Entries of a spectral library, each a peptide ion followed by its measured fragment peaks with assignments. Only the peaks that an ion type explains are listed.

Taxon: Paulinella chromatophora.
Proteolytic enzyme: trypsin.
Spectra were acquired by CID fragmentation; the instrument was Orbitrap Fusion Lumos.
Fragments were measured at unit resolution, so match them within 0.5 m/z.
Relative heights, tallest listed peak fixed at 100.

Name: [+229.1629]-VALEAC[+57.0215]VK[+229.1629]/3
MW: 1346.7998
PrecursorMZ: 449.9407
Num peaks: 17
238.15 9 y2(2+)
318.27 24 y3(2+)
321.75 4 b4(2+)
353.80 15 y4(2+)
357.34 26 b5(2+)
376.31 100 y1
377.30 15 y1 M+1
428.31 5 b6-H2O(2+)
437.33 41 b6(2+)
475.31 49 y2
476.19 7 y2 M+1
486.84 58 b7(2+)
635.19 14 y3
642.37 18 b4
713.31 12 b5
714.19 6 b5 M+1
873.51 7 b6
Estimated probability: 98%

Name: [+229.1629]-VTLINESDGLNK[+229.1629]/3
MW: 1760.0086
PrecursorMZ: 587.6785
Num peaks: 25
330.76 6 y4(2+)
376.29 53 y1
377.24 8 y1 M+1
450.39 25 b6(2+)
472.14 6 y2-H2O
473.28 17 y2-NH3
490.34 100 y2
491.32 15 y2 M+1
493.90 16 b7(2+)
542.36 8 b8-H2O(2+)
544.36 10 y8-H2O(2+)
571.03 25 b9-H2O(2+)
579.89 15 b9(2+)
600.75 10 y9-H2O(2+)
603.32 8 y3
636.25 48 b10(2+)
656.40 32 b4
657.58 48 y10-H2O(2+)
660.30 10 y4
693.22 33 b11(2+)
770.41 7 b5
899.45 15 b6
900.54 6 b6 M+1
1158.49 20 b9
1159.50 8 b9 M+1
Estimated probability: 99%